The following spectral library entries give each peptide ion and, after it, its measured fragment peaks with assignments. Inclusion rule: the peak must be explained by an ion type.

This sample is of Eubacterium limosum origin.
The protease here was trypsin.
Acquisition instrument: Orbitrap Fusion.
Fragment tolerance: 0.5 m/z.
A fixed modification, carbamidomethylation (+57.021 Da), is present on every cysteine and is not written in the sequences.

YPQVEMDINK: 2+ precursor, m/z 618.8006
<pre>
x=537.44 y=100 "y9(2+)"
x=848.42 y=28 "y7"
x=479.94 y=27 "y8-H2O(2+)"
x=749.36 y=22 "y6"
x=976.66 y=16 "y8"
x=863.44 y=13 "b7"
x=959.47 y=12 "b8-NH3 or y8-NH3"
x=261.18 y=11 "b2 or y2"
x=489.34 y=8 "y4"
x=374.26 y=8 "y3"
x=864.36 y=7 "b7 isotope"
x=389.18 y=7 "b3"
x=849.55 y=6 "y7 isotope"
x=750.37 y=6 "y6 isotope"
x=1090.57 y=3 "b9"
x=357.35 y=3 "y3-NH3"
</pre>
Probability correct: 0.99

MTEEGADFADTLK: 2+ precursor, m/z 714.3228
<pre>
x=937.42 y=100 "y9"
x=705.49 y=89 "p-H2O(2+)"
x=809.33 y=65 "y7"
x=1066.44 y=62 "y10"
x=938.44 y=45 "y9 isotope"
x=1195.44 y=36 "y11"
x=694.31 y=35 "y6"
x=476.23 y=33 "y4"
x=491.11 y=32 "b4"
x=547.31 y=31 "y5"
x=880.42 y=31 "y8"
x=648.97 y=29 "y12(2+)"
x=810.35 y=28 "y7 isotope"
x=1196.49 y=24 "y11 isotope"
x=598.41 y=21 "y11(2+)"
x=601.20 y=17 "b6-H2O"
x=344.05 y=17 "b3-H2O"
x=881.41 y=17 "y8 isotope"
x=619.32 y=15 "b6"
x=361.17 y=14 "y3"
x=695.35 y=12 "y6 isotope"
x=1281.34 y=12 "b12"
x=734.22 y=12 "b7"
x=548.34 y=12 "y5 isotope"
x=952.30 y=11 "b9"
x=477.33 y=9 "y4 isotope"
x=863.25 y=8 "b8-H2O"
x=934.28 y=8 "b9-H2O"
x=233.07 y=8 "b2"
x=362.10 y=7 "b3"
x=473.17 y=7 "b4-H2O"
</pre>
Probability correct: 0.99

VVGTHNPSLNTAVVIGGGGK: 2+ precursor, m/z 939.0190
<pre>
x=1269.74 y=100 "y14"
x=930.29 y=45 "p-H2O(2+)"
x=1384.03 y=44 "y15"
x=1389.69 y=33 "b14"
x=1290.70 y=33 "b13"
x=1120.70 y=30 "b11"
x=888.46 y=30 "b9-NH3"
x=905.70 y=26 "b9"
x=1172.63 y=26 "y13"
x=608.32 y=23 "b6"
x=1679.00 y=23 "y18"
x=858.46 y=21 "y10"
x=488.38 y=21 "y6"
x=1502.81 y=19 "b15"
x=1174.46 y=16 "b12-NH3"
</pre>
Probability correct: 0.99

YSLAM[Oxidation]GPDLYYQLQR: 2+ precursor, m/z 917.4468
<pre>
x=1252.55 y=100 "y10"
x=1195.52 y=67 "y9"
x=870.46 y=62 "y6"
x=792.44 y=46 "y13(2+)"
x=1399.55 y=44 "y11"
x=1253.52 y=43 "y10 isotope"
x=707.32 y=42 "y5"
x=544.37 y=36 "y4"
x=1400.64 y=36 "y11 isotope"
x=735.98 y=23 "y12(2+)"
x=1127.45 y=19 "b10"
x=835.96 y=18 "y14(2+)"
x=1196.43 y=17 "y9 isotope"
x=700.46 y=16 "y11(2+)"
x=416.19 y=15 "y3"
x=871.33 y=15 "y6 isotope"
x=639.28 y=15 "b6"
x=983.60 y=14 "y7"
x=964.36 y=14 "b9"
x=984.57 y=10 "y7 isotope"
x=1418.58 y=9 "b12"
x=1659.68 y=8 "b14"
</pre>
Probability correct: 0.99